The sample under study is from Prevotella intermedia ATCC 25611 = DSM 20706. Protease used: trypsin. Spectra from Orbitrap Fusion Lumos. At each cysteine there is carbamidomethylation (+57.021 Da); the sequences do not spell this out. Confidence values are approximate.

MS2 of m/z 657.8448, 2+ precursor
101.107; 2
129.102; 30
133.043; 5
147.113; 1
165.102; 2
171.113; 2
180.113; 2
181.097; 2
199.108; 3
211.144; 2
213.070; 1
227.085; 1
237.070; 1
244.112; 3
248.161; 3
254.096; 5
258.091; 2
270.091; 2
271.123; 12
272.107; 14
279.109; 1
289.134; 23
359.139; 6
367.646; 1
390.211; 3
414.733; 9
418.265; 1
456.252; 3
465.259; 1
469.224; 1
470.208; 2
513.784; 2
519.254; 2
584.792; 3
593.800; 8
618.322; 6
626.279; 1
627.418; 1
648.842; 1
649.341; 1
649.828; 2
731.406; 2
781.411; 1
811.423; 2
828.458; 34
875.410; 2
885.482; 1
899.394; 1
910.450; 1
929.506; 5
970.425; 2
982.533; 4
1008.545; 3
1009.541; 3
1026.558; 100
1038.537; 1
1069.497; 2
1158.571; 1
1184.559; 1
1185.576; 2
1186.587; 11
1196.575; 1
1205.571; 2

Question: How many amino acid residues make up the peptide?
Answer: 11 residues long.

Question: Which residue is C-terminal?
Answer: Residue: arginine (R).

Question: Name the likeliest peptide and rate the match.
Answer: KCPTPIVENTR
P(correct): 99%

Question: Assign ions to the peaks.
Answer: y3 at 390.211; y4 at 519.254; y5 at 618.322; y6 at 731.406; y7 at 828.458; y7++ at 414.733; y8 at 929.506; y8++ at 465.259; y9 at 1026.558; y9++ at 513.784; y10 at 1186.587; y10++ at 593.800; b2 at 289.134; y8-H2O++ at 456.252; y9-H2O at 1008.545; y9-NH3 at 1009.541; y10-H2O++ at 584.792; b2-H2O at 271.123; b2-NH3 at 272.107; b4-H2O at 469.224; b4-NH3 at 470.208; a1 at 101.107; precursor-H2O++ at 648.842; internal PT-CO at 171.113; internal PT-H2O at 181.097; internal PT at 199.108; internal PI at 211.144; internal CP at 258.091; internal CPT at 359.139; C(cam) immonium at 133.043; precursor-H2O++ iso1 at 649.341

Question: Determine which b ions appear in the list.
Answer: b2.